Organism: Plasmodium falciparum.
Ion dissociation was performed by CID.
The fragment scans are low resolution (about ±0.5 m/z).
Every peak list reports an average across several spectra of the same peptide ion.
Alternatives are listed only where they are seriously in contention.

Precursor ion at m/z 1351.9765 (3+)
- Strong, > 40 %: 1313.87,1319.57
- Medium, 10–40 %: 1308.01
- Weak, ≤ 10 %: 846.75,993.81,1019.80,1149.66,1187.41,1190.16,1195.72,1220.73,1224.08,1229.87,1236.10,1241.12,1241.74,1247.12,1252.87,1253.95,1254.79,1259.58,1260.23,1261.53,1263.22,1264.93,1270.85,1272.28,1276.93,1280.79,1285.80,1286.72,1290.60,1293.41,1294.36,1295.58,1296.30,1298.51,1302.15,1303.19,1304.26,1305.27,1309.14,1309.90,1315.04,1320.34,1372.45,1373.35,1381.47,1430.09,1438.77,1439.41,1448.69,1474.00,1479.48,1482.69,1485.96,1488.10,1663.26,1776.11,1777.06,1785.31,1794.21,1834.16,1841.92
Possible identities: {"S(+79.97)ISNNKQNLVDNEKNNNEINNENNNIFTLEDLKK": "50%", "SIS(+79.97)NNKQNLVDNEKNNNEINNENNNIFTLEDLKK": "35%"}
Peak annotations (best match):
ion	m/z
prec-H3PO4+++	1319.57
b_33+++ or b_22++	1303.19
y_23++	1381.47
b_31-H3PO4++	1785.31
b_22-H3PO4++	1254.79
b_11	1293.41
b_33-H3PO4+++	1270.85
b_31++	1834.16